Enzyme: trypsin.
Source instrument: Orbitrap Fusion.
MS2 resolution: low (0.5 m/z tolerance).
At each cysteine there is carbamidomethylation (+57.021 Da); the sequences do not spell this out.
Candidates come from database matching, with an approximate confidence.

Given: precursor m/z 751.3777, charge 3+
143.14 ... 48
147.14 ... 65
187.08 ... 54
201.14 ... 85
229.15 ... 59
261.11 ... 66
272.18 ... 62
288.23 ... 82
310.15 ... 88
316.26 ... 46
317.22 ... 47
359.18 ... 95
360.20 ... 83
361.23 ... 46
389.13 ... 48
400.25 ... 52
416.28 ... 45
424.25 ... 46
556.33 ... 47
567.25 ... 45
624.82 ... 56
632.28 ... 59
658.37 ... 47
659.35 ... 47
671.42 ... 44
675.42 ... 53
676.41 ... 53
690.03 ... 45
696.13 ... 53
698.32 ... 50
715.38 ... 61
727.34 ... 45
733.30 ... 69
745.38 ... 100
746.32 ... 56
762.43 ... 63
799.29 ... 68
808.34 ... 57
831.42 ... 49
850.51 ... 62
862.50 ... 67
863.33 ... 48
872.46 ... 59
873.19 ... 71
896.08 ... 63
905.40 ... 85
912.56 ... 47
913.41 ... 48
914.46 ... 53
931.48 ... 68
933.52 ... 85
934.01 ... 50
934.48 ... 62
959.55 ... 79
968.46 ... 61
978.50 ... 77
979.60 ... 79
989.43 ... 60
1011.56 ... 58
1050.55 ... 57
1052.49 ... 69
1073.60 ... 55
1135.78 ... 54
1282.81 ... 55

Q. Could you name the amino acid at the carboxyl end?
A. K (lysine).

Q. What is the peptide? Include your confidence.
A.
1. SGNQGLEIHGNDATIIEIEGGK (confidence 0.99)

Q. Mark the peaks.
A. 147.14 (y_1) | 261.11 (y_3) | 632.28 (y_6) | 698.32 (b_14++) | 727.34 (y_14++) | 745.38 (y_7) | 746.32 (y_7 M+1) | 799.29 (b_8) | 905.40 (y_17++) | 933.52 (y_18++) | 959.55 (y_9)

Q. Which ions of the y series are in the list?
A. y1, y3, y6, y7, y9, y14, y17 and y18.

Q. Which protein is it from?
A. Nucleic acid binding OB-fold tRNA/helicase-type (Nmar_0089, A9A128), residues 260 to 281.